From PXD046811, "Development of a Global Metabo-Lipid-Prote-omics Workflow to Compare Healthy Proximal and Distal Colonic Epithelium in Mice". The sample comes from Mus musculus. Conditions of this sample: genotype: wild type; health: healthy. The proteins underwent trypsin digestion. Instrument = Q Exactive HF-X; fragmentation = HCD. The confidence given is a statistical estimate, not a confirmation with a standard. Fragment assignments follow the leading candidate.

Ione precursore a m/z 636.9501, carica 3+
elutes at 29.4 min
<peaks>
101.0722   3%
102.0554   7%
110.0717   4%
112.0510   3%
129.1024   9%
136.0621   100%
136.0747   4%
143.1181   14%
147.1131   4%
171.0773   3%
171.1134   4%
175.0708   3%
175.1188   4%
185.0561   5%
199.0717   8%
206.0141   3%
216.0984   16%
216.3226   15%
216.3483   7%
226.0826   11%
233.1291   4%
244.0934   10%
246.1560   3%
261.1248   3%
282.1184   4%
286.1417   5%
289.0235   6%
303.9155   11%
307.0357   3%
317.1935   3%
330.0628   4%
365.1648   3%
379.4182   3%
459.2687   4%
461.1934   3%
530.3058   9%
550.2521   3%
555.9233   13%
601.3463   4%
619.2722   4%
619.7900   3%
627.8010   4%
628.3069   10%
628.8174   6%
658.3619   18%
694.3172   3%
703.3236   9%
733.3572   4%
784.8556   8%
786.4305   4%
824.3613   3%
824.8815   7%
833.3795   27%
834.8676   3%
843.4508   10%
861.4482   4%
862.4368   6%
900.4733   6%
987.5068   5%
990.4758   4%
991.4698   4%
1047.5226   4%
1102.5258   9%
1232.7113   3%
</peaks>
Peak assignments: {"147.1131": "y1 +K", "733.3572": "y6", "1047.5226": "y9 +GEK", "703.3236": "y12(2+) +END", "784.8556": "y13(2+) +Y", "833.3795": "y14(2+) +P", "555.9233": "y14(3+)", "244.0934": "b2 +NE", "129.1024": "y1-H2O", "843.4508": "y7-H2O", "694.3172": "y12-H2O(2+)", "226.0826": "b2-H2O", "216.0984": "a2", "101.0722": "imm Q", "102.0554": "imm E", "110.0717": "imm H", "136.0747": "imm Y"}
ID: NEPYENDGEKGQYTHK (90%)
Molecular formula: C81H117N23O31 | Theoretical neutral mass: 1907.8286 Da | Bond coverage: 6 of 15 | Neutral mass: 1907.828 Da
Likely interfering peptide: AVDSGGQGAAAAAAR (2+), giving b2 171.1134, y1 175.1188, y2 246.1560, b3 286.1417, y3 317.1935, y5 459.2687, y6 530.3058, y7 601.3463, y8 658.3619, y13 1102.5258